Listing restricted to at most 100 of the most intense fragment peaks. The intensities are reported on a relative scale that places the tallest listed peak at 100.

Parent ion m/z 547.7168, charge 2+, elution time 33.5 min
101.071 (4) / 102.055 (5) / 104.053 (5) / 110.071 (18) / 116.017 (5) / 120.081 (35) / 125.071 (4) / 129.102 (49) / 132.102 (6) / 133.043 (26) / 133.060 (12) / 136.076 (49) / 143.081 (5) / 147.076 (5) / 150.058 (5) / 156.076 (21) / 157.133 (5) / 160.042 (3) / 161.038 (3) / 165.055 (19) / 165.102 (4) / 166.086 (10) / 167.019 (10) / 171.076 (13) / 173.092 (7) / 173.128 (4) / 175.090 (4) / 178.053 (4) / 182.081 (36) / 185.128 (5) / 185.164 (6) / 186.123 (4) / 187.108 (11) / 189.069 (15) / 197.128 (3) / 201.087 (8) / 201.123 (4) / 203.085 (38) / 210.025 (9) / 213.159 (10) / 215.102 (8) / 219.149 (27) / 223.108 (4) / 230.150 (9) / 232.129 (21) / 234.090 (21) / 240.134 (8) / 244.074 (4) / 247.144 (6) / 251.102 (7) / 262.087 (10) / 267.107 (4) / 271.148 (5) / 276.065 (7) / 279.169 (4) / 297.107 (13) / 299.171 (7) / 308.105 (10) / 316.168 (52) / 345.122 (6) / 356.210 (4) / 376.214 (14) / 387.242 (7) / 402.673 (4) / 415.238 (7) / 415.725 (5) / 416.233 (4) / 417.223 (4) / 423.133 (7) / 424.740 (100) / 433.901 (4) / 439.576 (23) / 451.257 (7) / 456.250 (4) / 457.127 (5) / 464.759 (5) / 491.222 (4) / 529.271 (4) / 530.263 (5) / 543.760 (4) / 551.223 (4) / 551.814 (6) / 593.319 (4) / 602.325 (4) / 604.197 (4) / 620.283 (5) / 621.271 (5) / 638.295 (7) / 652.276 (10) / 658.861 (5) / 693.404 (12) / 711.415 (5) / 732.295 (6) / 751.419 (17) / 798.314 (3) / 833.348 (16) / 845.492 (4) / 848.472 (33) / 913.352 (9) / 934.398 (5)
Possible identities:
  C[+57.0215]TTKFC[+57.0215]DY, 98%
Formula: C46H67N11O16S2
Monoisotopic mass: 1093.4209 Da
Precursor error: -1.7 ppm
Intensity explained: 25%
Bond coverage: 7 of 7
Protein match: 2',3'-cyclic-nucleotide 3'-phosphodiesterase (CNP, P09543)
Residues: 252-259
Fragment matches:
immonium F	120.081
a1	133.043
immonium Y	136.076
y1	182.081
a2	234.090
b2-H2O	244.074
b2	262.087
y2	297.107
b3-H2O	345.122
int FC[+57.0215]D	423.133
b4	491.222
int KFC[+57.0215]D	551.223
y4	604.197
b5-H2O	620.283
b5-NH3	621.271
b5	638.295
y5	732.295
b6	798.314
y6	833.348
b7	913.352
y7	934.398

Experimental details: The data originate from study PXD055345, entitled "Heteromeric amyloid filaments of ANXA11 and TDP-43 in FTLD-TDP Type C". The sample was obtained from Homo sapiens. Conditions of this sample: material: prefrontal cortex, sarkosyl-insoluble filament extract; clinical group: FTLD-TDP type C; extract: sarkosyl-insoluble, chymotrypsin digest; fraction: 1. The digestion used chymotrypsin. Instrument and fragmentation method: Q Exactive Plus, HCD.